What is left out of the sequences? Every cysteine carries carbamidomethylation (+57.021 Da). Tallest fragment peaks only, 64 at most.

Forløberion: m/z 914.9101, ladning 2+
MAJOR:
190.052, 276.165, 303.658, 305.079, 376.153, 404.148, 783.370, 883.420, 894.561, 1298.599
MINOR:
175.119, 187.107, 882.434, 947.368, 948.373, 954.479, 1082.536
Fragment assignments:
ion	m/z
y1 +R	175.12
y2 +T	276.17
y7	783.37
y8 +V	882.43
b1 +(ac)-M(ox)	190.05
b2 +D	305.08
b3 +V	404.15
b8	947.37
a3	376.15
b8 isotope	948.37
Match: (ac)-M(ox)DVQTDQAVPSAHDTR - 90%
Molecular formula: C73H117N23O30S | Mass error: -0.1 ppm | Backbone bonds with an ion: 7 of 15 | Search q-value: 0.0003 | Observed mass: 1827.806 Da | Order taken from the database: Q4-A8, P10-D14

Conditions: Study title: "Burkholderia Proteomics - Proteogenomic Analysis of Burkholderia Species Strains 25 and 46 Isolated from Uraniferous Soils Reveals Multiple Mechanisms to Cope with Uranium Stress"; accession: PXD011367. The sample derives from Burkholderia sp. H5.7(2011). Recorded for this sample: strain: SRS-46; genome: SAMN08567954; material: cells; treatment: untreated (no uranium); dose: 0 µM uranium; time: 1 day; medium: 4 M medium with 0.04% yeast extract. Digestion: trypsin. Acquisition instrument: Q Exactive.